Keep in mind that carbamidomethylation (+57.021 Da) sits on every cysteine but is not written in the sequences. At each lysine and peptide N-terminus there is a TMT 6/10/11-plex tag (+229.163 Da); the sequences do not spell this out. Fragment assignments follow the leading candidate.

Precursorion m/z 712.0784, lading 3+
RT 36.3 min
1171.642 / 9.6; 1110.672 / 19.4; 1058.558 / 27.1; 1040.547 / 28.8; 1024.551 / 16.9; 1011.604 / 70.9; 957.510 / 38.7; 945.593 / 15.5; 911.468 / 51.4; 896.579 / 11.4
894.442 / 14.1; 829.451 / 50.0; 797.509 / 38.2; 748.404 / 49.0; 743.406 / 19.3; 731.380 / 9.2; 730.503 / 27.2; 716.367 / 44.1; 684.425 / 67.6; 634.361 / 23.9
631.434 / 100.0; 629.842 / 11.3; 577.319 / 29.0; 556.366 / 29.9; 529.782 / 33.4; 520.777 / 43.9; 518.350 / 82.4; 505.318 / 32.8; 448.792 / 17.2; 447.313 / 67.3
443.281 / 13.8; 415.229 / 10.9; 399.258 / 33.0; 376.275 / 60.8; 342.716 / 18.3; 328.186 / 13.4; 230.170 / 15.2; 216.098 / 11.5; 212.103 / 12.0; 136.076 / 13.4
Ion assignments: Y immonium = 136.076, whole tag = 230.170, internal-LVD = 328.186, y1+ = 376.275, b2+ = 443.281, y2+ = 505.318, b3+ = 556.366, y3+ = 634.361, b4+ = 684.425, y4-NH3+ = 731.380, y4+ = 748.404, b5+ = 797.509, y5-NH3+ = 894.442, b6+ = 896.579, y5+ = 911.468, b7+ = 1011.604, y6+ = 1024.551, b8+ = 1110.672
Best candidate: NVIQLVDVLYNEEK (secure, 99%)
Modified residues: only the fixed ones | Precursor mass error: +2.2 ppm | Backbone bonds with an ion: 12 of 13 | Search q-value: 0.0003 | Organism: Homo sapiens | Measured neutral mass: 2133.213 Da

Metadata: The sample is from Homo sapiens. Conditions of this sample: material: sperm from semen; clinical group: normal. Digestion was done with trypsin. These are HCD spectra acquired on Orbitrap Fusion.